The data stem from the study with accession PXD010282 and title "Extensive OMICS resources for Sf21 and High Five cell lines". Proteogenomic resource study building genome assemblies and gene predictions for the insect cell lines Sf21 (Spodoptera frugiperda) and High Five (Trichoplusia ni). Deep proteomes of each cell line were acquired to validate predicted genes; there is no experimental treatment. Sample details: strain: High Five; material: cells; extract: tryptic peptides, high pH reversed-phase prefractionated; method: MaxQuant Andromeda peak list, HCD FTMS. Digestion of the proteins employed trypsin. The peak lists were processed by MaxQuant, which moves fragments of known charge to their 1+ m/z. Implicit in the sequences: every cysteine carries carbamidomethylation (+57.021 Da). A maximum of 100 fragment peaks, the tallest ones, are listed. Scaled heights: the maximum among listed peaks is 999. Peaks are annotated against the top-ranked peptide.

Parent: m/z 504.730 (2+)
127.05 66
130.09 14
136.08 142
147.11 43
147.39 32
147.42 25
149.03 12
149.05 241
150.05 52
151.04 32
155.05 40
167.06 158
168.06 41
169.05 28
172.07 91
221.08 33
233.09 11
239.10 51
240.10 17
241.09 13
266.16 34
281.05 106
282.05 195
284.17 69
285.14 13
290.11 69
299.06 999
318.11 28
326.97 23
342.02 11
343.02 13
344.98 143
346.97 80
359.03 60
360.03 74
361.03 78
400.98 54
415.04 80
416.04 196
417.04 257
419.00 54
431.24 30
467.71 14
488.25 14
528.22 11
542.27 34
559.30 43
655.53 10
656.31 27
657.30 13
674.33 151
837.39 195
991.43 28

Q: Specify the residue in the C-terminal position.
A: K, that is, lysine.

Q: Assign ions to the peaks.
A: y1 +K = 147.11, y2 +H = 284.17, y3 +F = 431.24, y4 +Q = 559.30, y5 +D = 674.33, y6 +Y = 837.39, b2 +GN = 172.07, y1-NH3 = 130.09, y2-H2O = 266.16, y4-NH3 = 542.27, y5-H2O = 656.31, y5-NH3 = 657.30, y7-NH3^2 = 467.71, b2-NH3 = 155.05, b3-NH3 = 318.11, internal DQFH = 528.22, immonium Y = 136.08

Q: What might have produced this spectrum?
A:
* GNYDQFHK, probability 99%

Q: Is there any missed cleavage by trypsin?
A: None.

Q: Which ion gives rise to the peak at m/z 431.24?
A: Peak m/z 431.24 -> y3: the last 3 residues (FHK), charge 1+.

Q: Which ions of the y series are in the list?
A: y1, y2, y3, y4, y5 and y6.

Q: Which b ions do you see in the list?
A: b2.